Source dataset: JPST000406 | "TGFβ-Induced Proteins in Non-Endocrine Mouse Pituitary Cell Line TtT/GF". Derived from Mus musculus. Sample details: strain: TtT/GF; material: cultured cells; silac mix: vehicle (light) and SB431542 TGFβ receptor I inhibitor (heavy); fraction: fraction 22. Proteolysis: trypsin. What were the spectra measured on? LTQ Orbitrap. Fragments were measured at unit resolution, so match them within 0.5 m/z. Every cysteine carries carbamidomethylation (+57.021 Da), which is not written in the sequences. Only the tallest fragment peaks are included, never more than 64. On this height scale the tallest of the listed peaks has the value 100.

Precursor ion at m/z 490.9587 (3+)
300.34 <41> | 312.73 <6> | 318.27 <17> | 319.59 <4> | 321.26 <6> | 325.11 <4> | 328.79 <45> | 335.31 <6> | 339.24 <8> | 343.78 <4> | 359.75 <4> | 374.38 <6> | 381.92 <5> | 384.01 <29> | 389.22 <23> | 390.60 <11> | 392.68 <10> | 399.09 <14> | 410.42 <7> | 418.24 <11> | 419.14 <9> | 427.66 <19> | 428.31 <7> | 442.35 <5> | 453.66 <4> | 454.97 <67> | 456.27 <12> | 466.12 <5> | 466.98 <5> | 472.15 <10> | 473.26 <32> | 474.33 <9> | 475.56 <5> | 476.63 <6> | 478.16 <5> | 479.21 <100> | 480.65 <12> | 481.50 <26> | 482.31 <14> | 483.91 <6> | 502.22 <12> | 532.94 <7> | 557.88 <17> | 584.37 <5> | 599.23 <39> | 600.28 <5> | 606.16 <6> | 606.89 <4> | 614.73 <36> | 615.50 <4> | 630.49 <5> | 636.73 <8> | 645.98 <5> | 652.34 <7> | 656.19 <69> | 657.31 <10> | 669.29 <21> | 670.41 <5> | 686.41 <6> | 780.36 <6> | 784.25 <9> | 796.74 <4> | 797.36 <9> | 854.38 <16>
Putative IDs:
  ELNK[+6.0201]PVQGPLAHR[+6.0201] 99%
Modifications: a heavy SILAC label on K4 and a heavy SILAC label on R13 | Formula: C52[13C]12H107N21O18 | Monoisotopic mass: 1469.8506 Da | Error: +2.5 ppm | Explained intensity: 48% | Bonds covered: 9 of 12 | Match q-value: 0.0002 | Source protein: von Willebrand factor A domain-containing protein 5A (Vwa5a, Q99KC8) | Position in protein: 594-606
Fragment ions: 300.34 [y5^2], 318.27 [y2], 328.79 [y6^2], 389.22 [y3], 392.68 [y7^2], 427.66 [b8-H2O^2], 473.26 [b4-H2O], 474.33 [b4-H2O+i], 502.22 [y4], 557.88 [y10^2], 599.23 [y5], 600.28 [y5+i], 614.73 [y11^2], 645.98 [b12^2], 656.19 [y6], 657.31 [y6+i], 669.29 [b6-H2O], 670.41 [b6-H2O+i], 784.25 [y7], 797.36 [b7-H2O], 854.38 [b8-H2O]